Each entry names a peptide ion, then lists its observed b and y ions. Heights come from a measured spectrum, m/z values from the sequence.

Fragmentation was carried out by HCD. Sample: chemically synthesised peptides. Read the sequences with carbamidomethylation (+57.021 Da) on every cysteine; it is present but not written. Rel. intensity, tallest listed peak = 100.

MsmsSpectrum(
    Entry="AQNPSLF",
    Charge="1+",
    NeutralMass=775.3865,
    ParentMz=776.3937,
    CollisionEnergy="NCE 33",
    mass=[200.103,279.170,314.146,366.202,463.255,498.231,577.298,611.315],
    RelativeIntensity=[61,32,46,7,100,7,12,11],
    ann=["b(2)","y(2)","b(3)","y(3)","y(4)","b(5)","y(5)","b(6)"]
)

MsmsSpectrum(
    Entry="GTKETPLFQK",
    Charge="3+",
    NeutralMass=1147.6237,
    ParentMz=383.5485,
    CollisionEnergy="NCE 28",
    mass=[147.113,159.076,211.624,259.134,275.171,287.171,307.661,316.692,416.214,422.240,517.262,535.324,614.314,632.377,727.398],
    RelativeIntensity=[29,7,4,3,20,5,22,29,12,100,72,45,9,20,4],
    ann=["y(1)","b(2)","y(3)^2","b(5)^2","y(2)","b(3)","b(6)^2","y(5)^2","b(4)","y(3)","b(5)","y(4)","b(6)","y(5)","b(7)"]
)

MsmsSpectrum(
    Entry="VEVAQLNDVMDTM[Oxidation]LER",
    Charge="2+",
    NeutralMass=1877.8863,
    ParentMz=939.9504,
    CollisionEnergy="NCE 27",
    mass=[175.119,229.118,304.162,328.187,399.224,417.246,527.282,564.281,640.366,665.329,740.842,754.409,776.361,780.356,825.895,869.436,911.396,968.505,1010.465,1125.491,1239.534,1352.618,1480.677,1551.714],
    RelativeIntensity=[12,64,5,40,18,5,17,10,18,21,4,3,11,31,12,5,60,4,29,31,100,75,29,22],
    ann=["y(1)","b(2)","y(2)","b(3)","b(4)","y(3)","b(5)","y(4)","b(6)","y(5)","y(12)^2","b(7)","y(13)^2","y(6)","y(14)^2","b(8)","y(7)","b(9)","y(8)","y(9)","y(10)","y(11)","y(12)","y(13)"]
)

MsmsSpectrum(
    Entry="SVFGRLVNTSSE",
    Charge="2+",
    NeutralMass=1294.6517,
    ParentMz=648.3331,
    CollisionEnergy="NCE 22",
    mass=[148.060,187.108,235.092,322.124,334.176,423.172,487.775,531.291,537.215,547.299,555.283,574.807,636.284,660.383,749.368,759.451,873.494,962.490,974.542,1061.574,1109.559,1148.606],
    RelativeIntensity=[55,43,100,37,7,27,15,9,39,6,57,17,8,15,5,86,41,27,49,69,55,29],
    ann=["y(1)","b(2)","y(2)","y(3)","b(3)","y(4)","b(9)^2","b(10)^2","y(5)","b(5)","y(10)^2","b(11)^2","y(6)","b(6)","y(7)","b(7)","b(8)","y(9)","b(9)","b(10)","y(10)","b(11)"]
)

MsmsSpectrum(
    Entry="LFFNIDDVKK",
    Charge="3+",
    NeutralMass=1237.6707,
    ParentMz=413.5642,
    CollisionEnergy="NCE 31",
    mass=[147.113,187.642,245.155,261.160,275.208,359.211,374.276,408.228,416.232,489.303,489.766,522.271,563.301,604.330,717.414,831.457,978.525],
    RelativeIntensity=[25,7,3,43,48,3,36,7,12,37,21,9,7,87,68,100,19],
    ann=["y(1)","y(3)^2","y(4)^2","b(2)","y(2)","y(6)^2","y(3)","b(3)","y(7)^2","y(4)","y(8)^2","b(4)","y(9)^2","y(5)","y(6)","y(7)","y(8)"]
)

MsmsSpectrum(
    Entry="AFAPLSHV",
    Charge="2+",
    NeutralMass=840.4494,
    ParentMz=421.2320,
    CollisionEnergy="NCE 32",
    mass=[118.086,219.113,255.145,276.661,290.150,312.179,342.177,455.261,552.314,587.319,623.351],
    RelativeIntensity=[4,100,59,66,7,4,55,23,72,2,41],
    ann=["y(1)","b(2)","y(2)","y(5)^2","b(3)","y(6)^2","y(3)","y(4)","y(5)","b(6)","y(6)"]
)

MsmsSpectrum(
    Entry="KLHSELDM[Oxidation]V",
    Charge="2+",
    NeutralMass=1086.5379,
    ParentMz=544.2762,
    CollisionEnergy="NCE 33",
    mass=[118.086,242.186,265.122,354.706,379.245,380.149,412.219,466.277,485.737,493.233,595.320,708.404,823.431,970.466],
    RelativeIntensity=[28,28,52,8,45,15,100,8,75,5,14,15,49,14],
    ann=["y(1)","b(2)","y(2)","b(6)^2","b(3)","y(3)","b(7)^2","b(4)","b(8)^2","y(4)","b(5)","b(6)","b(7)","b(8)"]
)

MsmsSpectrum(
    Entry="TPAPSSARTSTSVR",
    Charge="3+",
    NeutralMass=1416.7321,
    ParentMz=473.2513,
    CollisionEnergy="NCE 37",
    mass=[175.119,199.108,270.145,361.219,439.246,482.762,526.278,549.299,574.805,610.323,650.347,658.849],
    RelativeIntensity=[20,20,5,1,2,7,26,3,100,47,7,15],
    ann=["y(1)","b(2)","b(3)","y(3)","y(8)^2","y(9)^2","y(10)^2","y(5)","y(11)^2","y(12)^2","y(6)","y(13)^2"]
)

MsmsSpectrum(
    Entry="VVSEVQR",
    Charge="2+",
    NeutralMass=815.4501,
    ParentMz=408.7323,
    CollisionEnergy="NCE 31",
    mass=[175.119,199.144,303.178,402.246,531.289,618.321,717.389],
    RelativeIntensity=[23,12,2,10,6,100,16],
    ann=["y(1)","b(2)","y(2)","y(3)","y(4)","y(5)","y(6)"]
)